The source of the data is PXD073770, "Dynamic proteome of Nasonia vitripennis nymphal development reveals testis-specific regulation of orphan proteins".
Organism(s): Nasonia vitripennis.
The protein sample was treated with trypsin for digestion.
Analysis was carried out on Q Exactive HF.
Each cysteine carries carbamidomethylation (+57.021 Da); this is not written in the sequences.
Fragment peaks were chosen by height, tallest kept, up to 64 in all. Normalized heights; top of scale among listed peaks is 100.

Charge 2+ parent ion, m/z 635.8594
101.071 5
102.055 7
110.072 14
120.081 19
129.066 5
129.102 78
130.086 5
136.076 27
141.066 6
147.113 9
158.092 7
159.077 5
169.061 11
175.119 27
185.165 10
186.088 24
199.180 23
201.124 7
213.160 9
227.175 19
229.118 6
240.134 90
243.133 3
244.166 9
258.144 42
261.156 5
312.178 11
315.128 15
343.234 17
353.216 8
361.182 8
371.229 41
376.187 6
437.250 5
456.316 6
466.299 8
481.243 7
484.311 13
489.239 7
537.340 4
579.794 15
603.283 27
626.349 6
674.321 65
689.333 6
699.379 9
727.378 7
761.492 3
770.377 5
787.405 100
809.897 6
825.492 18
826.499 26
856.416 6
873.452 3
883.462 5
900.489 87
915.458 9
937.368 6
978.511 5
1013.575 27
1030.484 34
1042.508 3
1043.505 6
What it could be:
#1 GTVIIIANQGER	99%
Modified residues: none
Molecular formula: C54H95N17O18
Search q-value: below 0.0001
Neutral mass: 1269.704 Da
Ions assigned:
101.071 5 Q immonium
102.055 7 E immonium
110.072 14 none
120.081 19 none
129.066 5 none
129.102 78 none
130.086 5 none
136.076 27 none
141.066 6 b2-18
147.113 9 none
158.092 7 y1-17
159.077 5 b2
169.061 11 none
175.119 27 y1
185.165 10 internal-VI-28
186.088 24 none
199.180 23 internal-II-28
201.124 7 internal-TV
213.160 9 internal-VI
227.175 19 internal-II
229.118 6 none
240.134 90 b3-18
243.133 3 none
244.166 9 none
258.144 42 b3
261.156 5 none
312.178 11 none
315.128 15 none
343.234 17 a4
353.216 8 b4-18
361.182 8 y3
371.229 41 b4
376.187 6 none
437.250 5 none
456.316 6 a5
466.299 8 b5-18
481.243 7 none
484.311 13 b5
489.239 7 y4
537.340 4 none
579.794 15 none
603.283 27 y5
626.349 6 none
674.321 65 y6
689.333 6 none
699.379 9 none
727.378 7 none
761.492 3 none
770.377 5 y7-17
787.405 100 y7
809.897 6 none
825.492 18 none
826.499 26 none
856.416 6 none
873.452 3 none
883.462 5 y8-17
900.489 87 y8
915.458 9 none
937.368 6 none
978.511 5 none
1013.575 27 y9
1030.484 34 none
1042.508 3 none
1043.505 6 none
Probably mixed in: GQEVEFVGYNK (2+), giving y1 147.113, b2 186.088, y2 261.156, b3 315.128, y4 481.243, y6 727.378, y7 856.416